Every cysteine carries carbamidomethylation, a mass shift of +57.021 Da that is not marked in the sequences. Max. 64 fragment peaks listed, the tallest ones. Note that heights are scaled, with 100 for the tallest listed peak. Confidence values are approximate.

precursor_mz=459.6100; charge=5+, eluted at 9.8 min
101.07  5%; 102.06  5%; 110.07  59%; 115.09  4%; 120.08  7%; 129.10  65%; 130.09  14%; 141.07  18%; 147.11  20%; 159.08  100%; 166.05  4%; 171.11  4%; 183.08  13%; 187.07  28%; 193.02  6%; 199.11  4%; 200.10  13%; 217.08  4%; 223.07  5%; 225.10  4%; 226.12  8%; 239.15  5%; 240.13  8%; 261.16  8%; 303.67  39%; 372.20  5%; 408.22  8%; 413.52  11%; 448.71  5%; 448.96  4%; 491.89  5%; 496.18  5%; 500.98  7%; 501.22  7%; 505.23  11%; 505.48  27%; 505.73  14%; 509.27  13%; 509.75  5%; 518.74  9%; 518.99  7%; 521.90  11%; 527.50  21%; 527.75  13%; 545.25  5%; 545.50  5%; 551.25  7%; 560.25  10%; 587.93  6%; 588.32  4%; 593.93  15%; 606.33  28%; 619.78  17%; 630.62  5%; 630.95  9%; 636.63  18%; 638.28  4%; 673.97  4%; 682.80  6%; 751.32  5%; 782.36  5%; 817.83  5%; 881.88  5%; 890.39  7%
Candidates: {"DAAQKTDTSHHDQDHPTFNK with an M+1 precursor": "fairly confident"}
Modifications: none
Intensity explained: 67%
Observed mass: 2293.014 Da (M+1 peak)
Residues whose order the peaks leave open: D1-A2, A3-Q4, T8-H10, D12-D14
What each peak is:
101.07  5% Imm-Q; 102.06  5% none; 110.07  59% Imm-H; 115.09  4% none; 120.08  7% Imm-F; 129.10  65% y1-H2O; 130.09  14% y1-NH3; 141.07  18% none; 147.11  20% y1; 159.08  100% a2; 166.05  4% none; 171.11  4% int(PT-CO); 183.08  13% none; 187.07  28% b2; 193.02  6% none; 199.11  4% int(PT); 200.10  13% int(AQ); 217.08  4% int(TD); 223.07  5% none; 225.10  4% int(SH); 226.12  8% none; 239.15  5% none; 240.13  8% none; 261.16  8% y2; 303.67  39% y5++; 372.20  5% y6++; 408.22  8% y3; 413.52  11% y10+++; 448.71  5% none; 448.96  4% none; 491.89  5% none; 496.18  5% int(HDQD); 500.98  7% none; 501.22  7% none; 505.23  11% none; 505.48  27% none; 505.73  14% none; 509.27  13% y4; 509.75  5% none; 518.74  9% none; 518.99  7% none; 521.90  11% y13+++; 527.50  21% none; 527.75  13% none; 545.25  5% none; 545.50  5% none; 551.25  7% y9++; 560.25  10% y14+++; 587.93  6% none; 588.32  4% y5-H2O; 593.93  15% y15+++; 606.33  28% y5; 619.78  17% y10++; 630.62  5% none; 630.95  9% none; 636.63  18% y16+++; 638.28  4% none; 673.97  4% none; 682.80  6% none; 751.32  5% none; 782.36  5% y13++; 817.83  5% none; 881.88  5% y15-NH3++; 890.39  7% y15++

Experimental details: Organism(s): Homo sapiens. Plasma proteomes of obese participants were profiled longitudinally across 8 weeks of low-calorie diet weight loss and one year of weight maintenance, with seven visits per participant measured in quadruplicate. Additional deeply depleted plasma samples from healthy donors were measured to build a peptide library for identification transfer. The sample: material: blood plasma; clinical group: obesity; extract: undepleted plasma digest. Note that fragmentation was by HCD.